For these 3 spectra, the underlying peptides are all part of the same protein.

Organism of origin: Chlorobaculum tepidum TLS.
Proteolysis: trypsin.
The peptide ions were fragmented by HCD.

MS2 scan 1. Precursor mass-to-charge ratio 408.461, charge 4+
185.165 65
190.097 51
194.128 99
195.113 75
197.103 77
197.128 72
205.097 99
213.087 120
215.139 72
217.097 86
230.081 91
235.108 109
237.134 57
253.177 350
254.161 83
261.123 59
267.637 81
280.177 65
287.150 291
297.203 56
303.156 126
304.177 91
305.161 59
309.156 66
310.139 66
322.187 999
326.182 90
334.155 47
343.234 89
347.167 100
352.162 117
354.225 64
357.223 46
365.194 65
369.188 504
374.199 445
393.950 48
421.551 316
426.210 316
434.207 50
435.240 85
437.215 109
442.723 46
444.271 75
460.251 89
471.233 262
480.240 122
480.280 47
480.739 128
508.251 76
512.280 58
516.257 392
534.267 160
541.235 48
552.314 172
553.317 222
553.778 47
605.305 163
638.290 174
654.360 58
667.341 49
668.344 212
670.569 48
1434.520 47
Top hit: RPDFRPDGRPDFR, probability 99%
Fragment matches:
y2+ 322.187
b3+ 369.188
y6++ 374.199
b4+ 516.257
internal RPDG 426.210
y10+++ 421.551
b8++ 471.233
internal PDGRPD 638.290
y4+ 534.267
y8++ M+1 480.739
y8++ 480.240
internal PD 213.087
b3-NH3+ 352.162
y3+ 437.215
y2-H2O+ 304.177
b2+ 254.161
y4++ 267.637
y6-H2O++ 365.194
y2-NH3+ 305.161
b2-NH3+ 237.134
b7-NH3++ 434.207
b7++ 442.723

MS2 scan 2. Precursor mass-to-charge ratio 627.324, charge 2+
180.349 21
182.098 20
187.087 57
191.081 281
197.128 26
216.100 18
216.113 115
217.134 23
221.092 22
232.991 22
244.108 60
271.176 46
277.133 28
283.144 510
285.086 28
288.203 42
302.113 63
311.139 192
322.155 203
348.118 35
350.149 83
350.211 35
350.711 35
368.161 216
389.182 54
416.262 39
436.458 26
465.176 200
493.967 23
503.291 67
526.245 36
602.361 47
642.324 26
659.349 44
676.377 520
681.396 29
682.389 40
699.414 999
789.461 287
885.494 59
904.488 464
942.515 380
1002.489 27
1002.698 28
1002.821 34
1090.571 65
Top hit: YWDLPYQIR, probability 90%
Fragment matches:
y5+ 676.377
y7+ 904.488
y6+ 789.461
a2+ 322.155
b3+ 465.176
b2+ 350.149
y8+ 1090.571
internal PYQ 389.182
y2-NH3+ 271.176
y5-NH3+ 659.349
y2+ 288.203
y3+ 416.262
Probably mixed in: FYGWPVSQLR, 2+, precursor 626.82. Ions: b2+ 311.139, b3+ 368.161, y4+ 503.291, y5+ 602.361, y6+ 699.414, y7+ 885.494, y8+ 942.515

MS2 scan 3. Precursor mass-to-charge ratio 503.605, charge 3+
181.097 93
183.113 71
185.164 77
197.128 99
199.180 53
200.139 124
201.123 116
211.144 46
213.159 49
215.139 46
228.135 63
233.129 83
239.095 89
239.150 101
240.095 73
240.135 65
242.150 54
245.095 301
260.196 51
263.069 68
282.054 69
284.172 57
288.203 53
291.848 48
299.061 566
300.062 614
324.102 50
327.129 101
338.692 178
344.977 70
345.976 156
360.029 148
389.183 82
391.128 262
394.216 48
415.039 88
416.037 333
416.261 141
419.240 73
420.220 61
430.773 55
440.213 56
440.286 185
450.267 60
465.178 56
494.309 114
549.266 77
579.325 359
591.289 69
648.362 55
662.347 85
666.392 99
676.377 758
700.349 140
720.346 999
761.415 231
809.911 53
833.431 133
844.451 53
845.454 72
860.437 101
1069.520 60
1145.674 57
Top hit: VRYWDLPYQIR, probability 99%
Fragment matches:
b5+ 720.346
y5+ 676.377
y4+ 579.325
y5++ 338.692
y3+ 416.261
b6+ 833.431
b2-NH3+ 239.150
internal PYQ 389.183
b3+ 419.240
internal YWD 465.178
y2+ 288.203

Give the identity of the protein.
Uncharacterized protein (CT1305, Q8KCV5).

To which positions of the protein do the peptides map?
VRYWDLPYQIR (241-251), YWDLPYQIR (243-251), RPDFRPDGRPDFR (293-305).

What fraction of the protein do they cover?
24 of the 461 residues, or 5%.